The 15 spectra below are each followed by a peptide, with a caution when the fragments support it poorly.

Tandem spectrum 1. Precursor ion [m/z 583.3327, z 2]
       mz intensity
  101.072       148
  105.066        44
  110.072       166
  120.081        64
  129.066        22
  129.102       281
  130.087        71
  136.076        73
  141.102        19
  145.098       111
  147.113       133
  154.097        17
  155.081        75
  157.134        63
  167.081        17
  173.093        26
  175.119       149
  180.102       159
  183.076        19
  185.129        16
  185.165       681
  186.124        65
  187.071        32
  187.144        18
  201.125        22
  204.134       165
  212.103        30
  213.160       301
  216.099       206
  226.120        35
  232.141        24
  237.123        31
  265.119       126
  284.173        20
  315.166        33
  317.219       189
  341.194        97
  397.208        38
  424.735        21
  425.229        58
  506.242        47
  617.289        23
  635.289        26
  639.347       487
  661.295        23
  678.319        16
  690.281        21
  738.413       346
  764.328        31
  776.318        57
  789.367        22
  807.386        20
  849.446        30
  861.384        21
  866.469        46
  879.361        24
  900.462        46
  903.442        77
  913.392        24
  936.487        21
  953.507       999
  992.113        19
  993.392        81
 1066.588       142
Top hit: VLSQVGK[Carbamidomethyl]SYK - medium
Explained peaks: 147.113 is y1, 397.208 is y3, 639.347 is y5, 738.413 is y6, 866.469 is y7, 953.507 is y8, 1066.588 is y9, 213.160 is b2, 129.102 is y1-H2O, 130.087 is y1-NH3, 849.446 is y7-NH3, 424.735 is y7-H2O^2+, 425.229 is y7-NH3^2+, 936.487 is y8-NH3, 185.165 is a2, 201.125 is internal LS, 216.099 is internal SQ, 315.166 is internal SQV, 101.072 is immonium Q, 136.076 is immonium Y

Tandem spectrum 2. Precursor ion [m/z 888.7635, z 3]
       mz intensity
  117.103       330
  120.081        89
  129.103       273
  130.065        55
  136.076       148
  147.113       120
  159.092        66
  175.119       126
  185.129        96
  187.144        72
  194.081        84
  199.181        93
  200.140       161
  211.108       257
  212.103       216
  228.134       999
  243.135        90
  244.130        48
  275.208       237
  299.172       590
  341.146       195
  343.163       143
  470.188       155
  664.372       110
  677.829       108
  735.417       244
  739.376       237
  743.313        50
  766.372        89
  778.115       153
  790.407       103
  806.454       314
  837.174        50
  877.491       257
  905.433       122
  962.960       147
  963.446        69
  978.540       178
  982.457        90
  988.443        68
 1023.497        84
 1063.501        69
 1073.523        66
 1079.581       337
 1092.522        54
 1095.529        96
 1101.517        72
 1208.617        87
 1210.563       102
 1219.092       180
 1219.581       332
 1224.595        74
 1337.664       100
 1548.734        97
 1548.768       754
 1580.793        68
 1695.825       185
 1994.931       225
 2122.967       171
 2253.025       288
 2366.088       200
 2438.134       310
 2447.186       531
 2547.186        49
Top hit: VQALEEANN[Deamidated]DLENKIQDWYDKK - medium; or VQALEEANNDLEN[Deamidated]KIQDWYDKK - very low; or VQALEEAN[Deamidated]NDLENKIQDWYDKK - very low
Source protein: Keratin, type I cytoskeletal 9 (KRT9, P35527); Location: 171-192
Explained peaks (top candidate): 147.113 is y1, 275.208 is y2, 739.376 is y5, 982.457 is y7, 1095.529 is y8, 1337.664 is y10, 790.407 is y12^2+, 905.433 is y14^2+, 1994.931 is y16, 2253.025 is y18, 2366.088 is y19, 1219.092 is y20^2+, 228.134 is b2, 299.172 is b3, 963.446 is b17^2+, 129.103 is y1-H2O, 1210.563 is y20-NH3^2+, 2547.186 is y21-H2O, 211.108 is b2-NH3, 200.140 is a2, 136.076 is immonium Y, 159.092 is immonium W

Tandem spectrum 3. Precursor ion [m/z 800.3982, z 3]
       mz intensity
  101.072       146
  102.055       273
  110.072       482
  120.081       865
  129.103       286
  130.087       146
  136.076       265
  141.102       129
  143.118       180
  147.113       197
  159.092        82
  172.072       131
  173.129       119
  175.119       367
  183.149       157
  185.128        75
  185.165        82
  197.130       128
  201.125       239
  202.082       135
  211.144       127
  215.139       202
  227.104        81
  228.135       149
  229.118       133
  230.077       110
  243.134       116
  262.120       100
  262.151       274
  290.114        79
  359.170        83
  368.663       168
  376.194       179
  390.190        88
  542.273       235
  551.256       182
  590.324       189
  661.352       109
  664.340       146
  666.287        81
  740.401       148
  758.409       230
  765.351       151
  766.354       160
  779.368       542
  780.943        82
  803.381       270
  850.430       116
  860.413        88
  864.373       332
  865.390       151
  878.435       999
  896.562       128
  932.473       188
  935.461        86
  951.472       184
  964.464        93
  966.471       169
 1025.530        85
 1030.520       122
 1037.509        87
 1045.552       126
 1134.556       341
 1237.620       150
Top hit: HGFTVFNLNFSPATVDDLFEK with an M+1 precursor - fairly high
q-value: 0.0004; Source protein: EF-hand domain-containing protein (Tb11.01.3960, Q382W6); Location: 208-228
Explained peaks: 147.113 is y1, 766.354 is y6, 966.471 is y8, 1037.509 is y9, 1134.556 is y10, 542.273 is b5, 803.381 is b7, 1030.520 is b9, 129.103 is y1-H2O, 130.087 is y1-NH3, 102.055 is immonium E, 110.072 is immonium H, 120.081 is immonium F

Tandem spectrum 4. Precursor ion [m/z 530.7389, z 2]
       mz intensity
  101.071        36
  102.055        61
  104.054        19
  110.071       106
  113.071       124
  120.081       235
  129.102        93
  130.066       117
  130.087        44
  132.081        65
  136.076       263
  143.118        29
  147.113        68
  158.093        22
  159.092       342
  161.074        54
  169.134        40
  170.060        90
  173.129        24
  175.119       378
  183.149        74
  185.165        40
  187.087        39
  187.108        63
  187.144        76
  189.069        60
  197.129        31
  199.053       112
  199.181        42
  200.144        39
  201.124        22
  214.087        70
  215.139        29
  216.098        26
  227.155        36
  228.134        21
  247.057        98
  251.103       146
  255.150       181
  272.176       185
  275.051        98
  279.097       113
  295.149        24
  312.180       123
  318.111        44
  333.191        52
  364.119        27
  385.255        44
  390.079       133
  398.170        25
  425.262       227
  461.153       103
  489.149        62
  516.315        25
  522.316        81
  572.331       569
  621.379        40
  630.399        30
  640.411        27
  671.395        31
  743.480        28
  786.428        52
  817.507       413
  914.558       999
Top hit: C[Pyro-carbamidomethyl]MDVFLHR - medium
Explained peaks: 175.119 is y1, 312.180 is y2, 425.262 is y3, 572.331 is y4, 671.395 is y5, 786.428 is y6, 275.051 is b2, 390.079 is b3, 489.149 is b4, 158.093 is y1-NH3, 295.149 is y2-NH3, 247.057 is a2, 461.153 is a4, 104.054 is immonium M, 110.071 is immonium H, 120.081 is immonium F

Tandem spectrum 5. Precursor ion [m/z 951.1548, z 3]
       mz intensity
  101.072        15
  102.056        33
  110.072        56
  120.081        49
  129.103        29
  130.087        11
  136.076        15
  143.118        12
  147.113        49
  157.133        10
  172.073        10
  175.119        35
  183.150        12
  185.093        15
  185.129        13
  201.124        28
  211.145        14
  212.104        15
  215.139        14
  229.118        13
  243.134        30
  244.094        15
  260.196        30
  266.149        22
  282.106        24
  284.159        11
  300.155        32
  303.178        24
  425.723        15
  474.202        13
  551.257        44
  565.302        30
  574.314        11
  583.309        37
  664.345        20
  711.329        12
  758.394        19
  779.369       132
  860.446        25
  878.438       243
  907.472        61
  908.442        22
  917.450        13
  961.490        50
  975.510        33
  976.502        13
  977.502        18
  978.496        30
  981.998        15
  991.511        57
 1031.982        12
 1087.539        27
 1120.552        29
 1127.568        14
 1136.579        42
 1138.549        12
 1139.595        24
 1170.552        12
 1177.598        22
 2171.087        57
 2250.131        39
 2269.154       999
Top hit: ALDPSVPPIAEPISQLLQ[Deamidated]YEDRDAGR - very low; or ALDPSVPPIAEPISQ[Deamidated]LLQYEDRDAGR - very low
Explained peaks (top candidate): 175.119 is y1, 303.178 is y3, 574.314 is y5, 2269.154 is y20, 185.129 is b2, 300.155 is b3, 583.309 is b6, 565.302 is b6-H2O, 157.133 is a2, 183.150 is internal PI-CO, 185.093 is internal PS, 201.124 is internal IS, 211.145 is internal PI, 215.139 is internal LQ[Deamidated]-CO, 229.118 is internal LD, 243.134 is internal LQ[Deamidated], 244.094 is internal DAG, 266.149 is internal PSV-H2O, 284.159 is internal PSV, 101.072 is immonium Q, 102.056 is immonium E, 136.076 is immonium Y

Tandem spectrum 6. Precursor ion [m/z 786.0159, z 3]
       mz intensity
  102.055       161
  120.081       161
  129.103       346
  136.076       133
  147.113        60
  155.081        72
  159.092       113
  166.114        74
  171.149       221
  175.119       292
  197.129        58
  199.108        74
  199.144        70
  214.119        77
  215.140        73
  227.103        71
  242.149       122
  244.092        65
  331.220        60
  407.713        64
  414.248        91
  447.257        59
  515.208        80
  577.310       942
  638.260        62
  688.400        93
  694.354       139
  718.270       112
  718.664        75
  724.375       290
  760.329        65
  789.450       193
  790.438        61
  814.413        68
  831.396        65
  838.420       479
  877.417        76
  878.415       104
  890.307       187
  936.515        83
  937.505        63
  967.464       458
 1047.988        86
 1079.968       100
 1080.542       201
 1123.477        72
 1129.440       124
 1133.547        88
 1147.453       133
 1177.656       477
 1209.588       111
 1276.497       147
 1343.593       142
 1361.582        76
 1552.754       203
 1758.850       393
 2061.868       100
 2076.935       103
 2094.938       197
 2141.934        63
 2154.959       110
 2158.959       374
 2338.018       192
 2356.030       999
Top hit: SDN[Deamidated]REDGDKEELENFPFSAR - fairly high; or SDNR[Deamidated]EDGDKEELENFPFSAR - very low
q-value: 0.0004; Source protein: Sodium stibogluconate resistance protein (Tb07.27E10.660, Q57ZF5); Location: 319-338
Explained peaks (top candidate): 175.119 is y1, 577.310 is y5, 724.375 is y6, 838.420 is y7, 967.464 is y8, 1080.542 is y9, 1209.588 is y10, 877.417 is y15^2+, 718.664 is y18^3+, 718.270 is b6, 890.307 is b8, 1147.453 is b10, 1276.497 is b11, 1129.440 is b10-H2O, 2356.030 is precursor, 102.055 is immonium E, 120.081 is immonium F

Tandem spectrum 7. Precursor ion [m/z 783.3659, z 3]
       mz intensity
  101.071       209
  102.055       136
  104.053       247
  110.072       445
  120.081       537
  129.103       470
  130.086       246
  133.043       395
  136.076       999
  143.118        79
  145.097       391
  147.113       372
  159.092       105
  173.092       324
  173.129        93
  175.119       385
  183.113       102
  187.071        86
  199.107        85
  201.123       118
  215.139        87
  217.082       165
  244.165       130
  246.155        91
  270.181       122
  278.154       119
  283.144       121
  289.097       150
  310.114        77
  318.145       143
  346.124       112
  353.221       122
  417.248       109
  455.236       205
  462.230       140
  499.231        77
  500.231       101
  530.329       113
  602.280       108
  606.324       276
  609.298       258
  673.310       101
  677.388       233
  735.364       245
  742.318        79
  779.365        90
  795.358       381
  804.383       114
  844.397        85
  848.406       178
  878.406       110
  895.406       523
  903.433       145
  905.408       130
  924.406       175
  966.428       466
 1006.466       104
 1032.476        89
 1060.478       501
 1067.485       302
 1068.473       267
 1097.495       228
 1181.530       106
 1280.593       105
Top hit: ATYFIDHTTMVTAC[Carbamidomethyl]ENTIMK with an M+1 precursor - high
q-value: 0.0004; Source protein: Serine-threonine kinase receptor-associated protein (Tb11.42.0004, Q386X0); Location: 173-192
Explained peaks: 147.113 is y1, 278.154 is y2, 606.324 is y5, 735.364 is y6, 895.406 is y7, 966.428 is y8, 1067.485 is y9, 1006.466 is y17^2+, 173.092 is b2, 848.406 is b7, 1181.530 is b10, 1280.593 is b11, 129.103 is y1-H2O, 130.086 is y1-NH3, 924.406 is y16-NH3^2+, 318.145 is b3-H2O, 1032.476 is b9-H2O, 145.097 is a2, 173.129 is internal VT-CO, 183.113 is internal VT-H2O, 201.123 is internal VT, 215.139 is internal TI, 102.055 is immonium E, 104.053 is immonium M, 110.072 is immonium H, 120.081 is immonium F, 133.043 is immonium C(cam), 136.076 is immonium Y

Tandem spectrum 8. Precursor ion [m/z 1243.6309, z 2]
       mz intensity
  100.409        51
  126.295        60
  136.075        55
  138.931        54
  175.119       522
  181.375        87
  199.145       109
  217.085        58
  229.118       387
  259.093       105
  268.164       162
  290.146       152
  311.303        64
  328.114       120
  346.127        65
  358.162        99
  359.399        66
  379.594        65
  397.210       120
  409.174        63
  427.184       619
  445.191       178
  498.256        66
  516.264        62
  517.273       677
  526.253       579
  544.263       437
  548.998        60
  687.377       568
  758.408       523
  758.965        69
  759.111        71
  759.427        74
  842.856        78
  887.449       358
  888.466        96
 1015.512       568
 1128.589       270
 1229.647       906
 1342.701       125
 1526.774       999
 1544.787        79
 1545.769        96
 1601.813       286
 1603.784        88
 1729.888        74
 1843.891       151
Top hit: VEESVVNQGW[Oxidation]ITLQEAGINLDR - medium
Explained peaks: 175.119 is y1, 290.146 is y2, 517.273 is y4, 687.377 is y6, 758.408 is y7, 887.449 is y8, 1015.512 is y9, 1128.589 is y10, 1229.647 is y11, 1544.787 is y13, 1601.813 is y14, 1729.888 is y15, 229.118 is b2, 358.162 is b3, 445.191 is b4, 544.263 is b5, 1526.774 is y13-H2O, 427.184 is b4-H2O, 526.253 is b5-H2O, 516.264 is a5, 199.145 is internal VV, 259.093 is internal EE, 328.114 is internal EES-H2O, 346.127 is internal EES

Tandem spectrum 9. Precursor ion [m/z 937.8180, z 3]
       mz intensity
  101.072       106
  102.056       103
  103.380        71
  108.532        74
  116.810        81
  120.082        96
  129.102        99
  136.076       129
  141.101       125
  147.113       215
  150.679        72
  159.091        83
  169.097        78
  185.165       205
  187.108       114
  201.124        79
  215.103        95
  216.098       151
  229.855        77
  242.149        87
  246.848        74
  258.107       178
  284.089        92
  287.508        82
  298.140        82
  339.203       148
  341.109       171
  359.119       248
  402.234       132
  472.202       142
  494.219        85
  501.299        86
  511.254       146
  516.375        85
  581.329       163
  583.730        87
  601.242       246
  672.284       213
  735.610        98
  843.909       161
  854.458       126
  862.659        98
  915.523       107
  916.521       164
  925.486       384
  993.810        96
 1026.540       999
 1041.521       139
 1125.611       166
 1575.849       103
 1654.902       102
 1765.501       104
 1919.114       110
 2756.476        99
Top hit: [Formyl]-ADSGLEALKQTLSSQEVTATATASYLK - low
Explained peaks: 147.113 is y1, 581.329 is y5, 854.458 is y8, 925.486 is y9, 1026.540 is y10, 1125.611 is y11, 359.119 is b4, 472.202 is b5, 601.242 is b6, 672.284 is b7, 1041.521 is b10, 843.909 is b16^2+, 129.102 is y1-H2O, 284.089 is b3-H2O, 341.109 is b4-H2O, 201.124 is internal LS, 216.098 is internal SQ, 258.107 is internal QE, 101.072 is immonium Q, 102.056 is immonium E, 136.076 is immonium Y

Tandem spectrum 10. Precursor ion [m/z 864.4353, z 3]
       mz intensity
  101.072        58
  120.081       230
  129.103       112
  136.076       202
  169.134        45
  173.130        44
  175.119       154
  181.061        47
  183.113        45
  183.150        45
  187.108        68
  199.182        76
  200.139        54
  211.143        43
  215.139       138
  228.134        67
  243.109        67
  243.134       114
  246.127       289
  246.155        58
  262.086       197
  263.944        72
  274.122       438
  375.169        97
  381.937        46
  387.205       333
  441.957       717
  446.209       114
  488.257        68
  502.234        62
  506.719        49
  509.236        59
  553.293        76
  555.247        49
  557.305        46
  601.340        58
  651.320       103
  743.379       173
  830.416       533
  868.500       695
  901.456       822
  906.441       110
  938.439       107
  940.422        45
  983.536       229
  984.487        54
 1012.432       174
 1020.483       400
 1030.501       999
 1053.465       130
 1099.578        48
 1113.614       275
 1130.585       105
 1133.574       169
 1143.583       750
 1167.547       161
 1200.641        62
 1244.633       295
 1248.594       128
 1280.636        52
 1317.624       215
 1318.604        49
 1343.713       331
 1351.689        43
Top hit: IENHQGVQNIDSIIEASN[Ammonia-loss]GIMVAR - medium
Explained peaks: 175.119 is y1, 246.155 is y2, 743.379 is y7, 830.416 is y8, 901.456 is y9, 1030.501 is y10, 1143.583 is y11, 1343.713 is y13, 243.134 is b2, 906.441 is b8, 1020.483 is b9, 1133.574 is b10, 1248.594 is b11, 502.234 is b9-NH3^2+, 1317.624 is b12-H2O, 1318.604 is b12-NH3, 215.139 is a2, 200.139 is internal VQ-CO, 228.134 is internal VQ, 243.109 is internal QN, 101.072 is immonium Q

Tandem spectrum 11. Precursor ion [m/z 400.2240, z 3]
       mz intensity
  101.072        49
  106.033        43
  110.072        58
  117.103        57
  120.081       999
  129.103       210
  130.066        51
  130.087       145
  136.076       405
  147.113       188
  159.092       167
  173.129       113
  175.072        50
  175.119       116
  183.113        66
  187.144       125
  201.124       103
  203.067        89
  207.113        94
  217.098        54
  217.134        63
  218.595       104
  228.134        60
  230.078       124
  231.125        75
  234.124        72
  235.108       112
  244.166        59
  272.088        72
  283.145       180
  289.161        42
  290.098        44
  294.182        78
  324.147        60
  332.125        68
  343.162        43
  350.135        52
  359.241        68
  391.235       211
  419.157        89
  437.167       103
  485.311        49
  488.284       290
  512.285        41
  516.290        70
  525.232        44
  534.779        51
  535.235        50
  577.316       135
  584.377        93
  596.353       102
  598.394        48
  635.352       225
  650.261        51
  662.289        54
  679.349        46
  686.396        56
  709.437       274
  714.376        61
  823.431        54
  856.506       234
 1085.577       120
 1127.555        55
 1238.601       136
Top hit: LDNFIN[Ammonia-loss]RPVK - medium
Explained peaks: 147.113 is y1, 596.353 is y5, 709.437 is y6, 856.506 is y7, 1085.577 is y9, 343.162 is b3, 129.103 is y1-H2O, 130.087 is y1-NH3, 534.779 is y9-NH3^2+, 201.124 is a2, 120.081 is immonium F

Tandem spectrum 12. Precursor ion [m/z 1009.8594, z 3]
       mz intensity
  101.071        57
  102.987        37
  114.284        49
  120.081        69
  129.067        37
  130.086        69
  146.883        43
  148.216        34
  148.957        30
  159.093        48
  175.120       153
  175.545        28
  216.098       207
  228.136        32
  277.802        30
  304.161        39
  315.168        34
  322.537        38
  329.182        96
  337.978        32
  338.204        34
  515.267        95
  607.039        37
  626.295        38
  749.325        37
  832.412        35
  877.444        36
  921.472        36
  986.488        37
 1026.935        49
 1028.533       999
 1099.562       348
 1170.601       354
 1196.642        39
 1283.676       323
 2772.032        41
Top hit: SQLWC[Carbamidomethyl]QLAINSINNVLAAPVQSVDVER with an M+3 precursor - medium
Explained peaks: 175.120 is y1, 304.161 is y2, 832.412 is y7, 1028.533 is y9, 1099.562 is y10, 1170.601 is y11, 1283.676 is y12, 216.098 is b2, 329.182 is b3, 515.267 is b4, 315.168 is internal INS, 101.071 is immonium Q, 159.093 is immonium W

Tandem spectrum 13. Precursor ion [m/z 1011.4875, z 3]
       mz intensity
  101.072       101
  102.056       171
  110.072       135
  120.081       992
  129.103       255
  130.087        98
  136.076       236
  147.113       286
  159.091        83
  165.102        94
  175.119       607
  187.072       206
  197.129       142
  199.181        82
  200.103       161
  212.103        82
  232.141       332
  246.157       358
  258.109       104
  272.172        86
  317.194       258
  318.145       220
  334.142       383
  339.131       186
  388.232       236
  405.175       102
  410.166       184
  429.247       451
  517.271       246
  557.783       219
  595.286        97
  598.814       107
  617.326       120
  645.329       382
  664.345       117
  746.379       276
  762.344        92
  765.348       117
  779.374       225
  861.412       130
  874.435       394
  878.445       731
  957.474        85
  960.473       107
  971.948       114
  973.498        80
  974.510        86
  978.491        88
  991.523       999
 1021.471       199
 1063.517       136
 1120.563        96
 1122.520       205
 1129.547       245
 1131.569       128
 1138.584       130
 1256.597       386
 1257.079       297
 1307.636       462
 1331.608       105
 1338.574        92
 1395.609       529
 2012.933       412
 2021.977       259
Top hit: FPGTNTFLIFGEAQLGDTTM[Oxidation]QTQEAAAR with an M+1 precursor - high
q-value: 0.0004; Source protein: Nascent polypeptide associated complex subunit, putative (Tb09.211.0120, Q38EE8); Location: 72-99
Explained peaks: 175.119 is y1, 246.157 is y2, 317.194 is y3, 388.232 is y4, 517.271 is y5, 645.329 is y6, 746.379 is y7, 874.435 is y8, 1021.471 is y9, 1122.520 is y10, 1338.574 is y12, 1395.609 is y13, 765.348 is b7, 878.445 is b8, 991.523 is b9, 1138.584 is b10, 957.474 is y9-CH4SO, 1331.608 is y13-CH4SO, 861.412 is b8-NH3, 973.498 is b9-H2O, 974.510 is b9-NH3, 1120.563 is b10-H2O, 1307.636 is b12-NH3, 187.072 is internal GE, 200.103 is internal AQ, 258.109 is internal QE, 334.142 is internal FGE, 405.175 is internal FGEA, 101.072 is immonium Q, 102.056 is immonium E, 120.081 is immonium F

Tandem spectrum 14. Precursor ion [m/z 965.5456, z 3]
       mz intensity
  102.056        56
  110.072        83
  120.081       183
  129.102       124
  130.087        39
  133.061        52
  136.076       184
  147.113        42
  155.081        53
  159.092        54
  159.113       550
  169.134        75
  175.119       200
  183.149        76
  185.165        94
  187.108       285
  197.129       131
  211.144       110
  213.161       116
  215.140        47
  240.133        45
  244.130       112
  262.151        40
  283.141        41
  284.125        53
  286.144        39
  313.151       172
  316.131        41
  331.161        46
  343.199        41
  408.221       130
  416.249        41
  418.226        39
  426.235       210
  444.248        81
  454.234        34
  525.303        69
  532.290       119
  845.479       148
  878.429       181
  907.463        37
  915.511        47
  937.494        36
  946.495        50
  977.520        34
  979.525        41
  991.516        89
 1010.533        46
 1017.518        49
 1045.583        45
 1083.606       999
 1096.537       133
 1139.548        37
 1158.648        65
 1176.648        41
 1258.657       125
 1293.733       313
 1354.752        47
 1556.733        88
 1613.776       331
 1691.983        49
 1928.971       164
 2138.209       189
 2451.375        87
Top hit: SVGSLVS[Formyl]VPVIHGEVLPLPGELGVIEAAK - low
Explained peaks: 147.113 is y1, 418.226 is y4, 1083.606 is y11, 1293.733 is y13, 1691.983 is y17, 2138.209 is y21, 1176.648 is y23^2+, 2451.375 is y24, 1354.752 is y27^2+, 187.108 is b2, 244.130 is b3, 331.161 is b4, 444.248 is b5, 129.102 is y1-H2O, 130.087 is y1-NH3, 313.151 is b4-H2O, 426.235 is b5-H2O, 525.303 is b6-H2O, 159.113 is a2, 416.249 is a5, 155.081 is internal PG, 169.134 is internal VP-CO, 183.149 is internal LP-CO, 185.165 is internal LV-CO, 197.129 is internal VP, 211.144 is internal LP, 213.161 is internal LV, 284.125 is internal PGE, 102.056 is immonium E, 110.072 is immonium H

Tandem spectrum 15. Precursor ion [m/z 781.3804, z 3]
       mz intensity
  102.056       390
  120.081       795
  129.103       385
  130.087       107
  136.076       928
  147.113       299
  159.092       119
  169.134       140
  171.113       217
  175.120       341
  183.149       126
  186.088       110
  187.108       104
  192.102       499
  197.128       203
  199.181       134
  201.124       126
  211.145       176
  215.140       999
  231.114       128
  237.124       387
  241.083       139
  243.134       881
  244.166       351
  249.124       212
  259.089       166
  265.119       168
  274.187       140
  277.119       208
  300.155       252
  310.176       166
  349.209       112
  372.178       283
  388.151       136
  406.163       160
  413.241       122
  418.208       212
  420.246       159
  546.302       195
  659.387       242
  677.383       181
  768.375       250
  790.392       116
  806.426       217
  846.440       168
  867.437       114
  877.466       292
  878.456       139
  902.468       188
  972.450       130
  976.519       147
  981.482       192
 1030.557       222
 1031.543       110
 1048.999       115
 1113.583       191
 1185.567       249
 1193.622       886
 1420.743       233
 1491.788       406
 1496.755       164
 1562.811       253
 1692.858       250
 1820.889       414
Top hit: LEEFEEAANIYEELLKNER with an M+3 precursor - fairly high
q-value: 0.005; Source protein: Signal recognition particle subunit SRP72 (Tb10.61.0850, Q387W1); Location: 123-141
Explained peaks: 175.120 is y1, 418.208 is y3, 546.302 is y4, 659.387 is y5, 1030.557 is y8, 1193.622 is y9, 1420.743 is y11, 1491.788 is y12, 1562.811 is y13, 846.440 is y14^2+, 1820.889 is y15, 243.134 is b2, 372.178 is b3, 215.140 is a2, 186.088 is internal AN, 249.124 is internal EF-CO, 277.119 is internal EF, 388.151 is internal EEF-H2O, 406.163 is internal EEF, 102.056 is immonium E, 120.081 is immonium F, 136.076 is immonium Y

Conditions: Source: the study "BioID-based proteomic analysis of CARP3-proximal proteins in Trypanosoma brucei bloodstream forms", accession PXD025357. Organism(s): Trypanosoma brucei. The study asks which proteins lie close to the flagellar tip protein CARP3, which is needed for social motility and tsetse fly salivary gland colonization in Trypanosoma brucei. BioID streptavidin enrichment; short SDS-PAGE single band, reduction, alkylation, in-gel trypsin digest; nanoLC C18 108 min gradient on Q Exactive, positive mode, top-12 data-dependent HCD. Peptides were produced with trypsin as the protease. Tandem mass spectra were obtained on Q Exactive. The software merged each recognised isotope cluster into one peak at charge 1.